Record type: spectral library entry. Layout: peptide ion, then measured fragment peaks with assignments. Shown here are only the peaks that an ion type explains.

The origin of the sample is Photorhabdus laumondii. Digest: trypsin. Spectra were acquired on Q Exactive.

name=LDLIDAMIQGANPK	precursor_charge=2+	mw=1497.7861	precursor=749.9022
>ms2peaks
147.1129 : 6 y1 | 199.1809 : 22 int. LI-CO | 201.1239 : 17 a2 | 226.1552 : 5 y2-H2O |
227.1765 : 7 int. LI | 229.1187 : 59 b2 | 244.1660 : 29 y2 | 300.1556 : 10 int. IDA |
314.2082 : 9 a3 | 318.1124 : 9 int. DAM | 341.1819 : 8 y3-NH3 | 342.2029 : 90 b3 |
358.2091 : 22 y3 | 371.1674 : 6 int. QGAN | 413.2400 : 5 int. LIDA | 429.2470 : 7 y4 |
431.1969 : 11 int. IDAM | 457.2302 : 8 int. DLID | 486.2682 : 30 y5 | 597.3012 : 14 y6-NH3 |
614.3271 : 30 y6 | 727.4111 : 40 y7 | 772.3940 : 5 b7 | 858.4515 : 35 y8 |
929.4894 : 31 y9 | 1027.4929 : 5 y10-NH3 | 1044.5159 : 100 y10 | 1157.5990 : 25 y11 |
1270.6934 : 5 y12
//
Confidence: very strong

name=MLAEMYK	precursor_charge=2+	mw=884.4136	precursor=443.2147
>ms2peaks
84.0452 : 8 immonium E-H2O | 84.0816 : 12 immonium K-NH3 | 86.0972 : 60 immonium L/I | 102.0557 : 7 immonium E |
104.0535 : 94 immonium M | 129.1026 : 26 y1-H2O | 130.0865 : 8 y1-NH3 | 136.0760 : 25 immonium Y |
147.1131 : 20 y1 | 185.1288 : 3 int. LA | 201.0871 : 12 int. AE | 217.1373 : 100 a2 |
245.1322 : 14 b2 | 292.1660 : 6 y2-H2O | 310.1766 : 24 y2 | 314.1719 : 7 int. LAE |
332.1281 : 16 int. AEM | 441.2173 : 15 y3 | 445.2104 : 3 b4 | 570.2593 : 6 y4 |
641.2969 : 49 y5 | 754.3815 : 22 y6
//
Confidence: very strong

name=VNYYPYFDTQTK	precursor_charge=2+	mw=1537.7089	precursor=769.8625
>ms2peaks
120.0811 : 5 immonium F | 136.0759 : 26 immonium Y | 186.1237 : 5 a2 | 197.0922 : 11 b2-NH3 |
214.1188 : 100 b2 | 233.1284 : 5 int. YP-CO | 248.1604 : 3 y2 | 250.1187 : 5 int. NY-CO |
261.1236 : 6 int. YP | 278.1136 : 5 int. NY | 299.1392 : 12 int. YY-CO | 327.1334 : 4 int. YY |
349.1879 : 3 a3 | 358.2084 : 2 y3-H2O | 376.2197 : 3 y3 | 377.1821 : 51 b3 |
408.1903 : 3 int. PYF | 441.1769 : 5 int. NYY | 477.2676 : 14 y4 | 500.2433 : 11 y8²⁺ |
523.2189 : 9 b4-NH3 | 592.2944 : 8 y5 | 624.2651 : 3 int. PYFDT | 739.3625 : 13 y6 |
752.3235 : 6 int. PYFDTQ | 902.4261 : 8 y7 | 981.4686 : 7 y8-H2O | 999.4785 : 98 y8 |
1162.5422 : 18 y9 | 1325.6062 : 9 y10
//
Confidence: very strong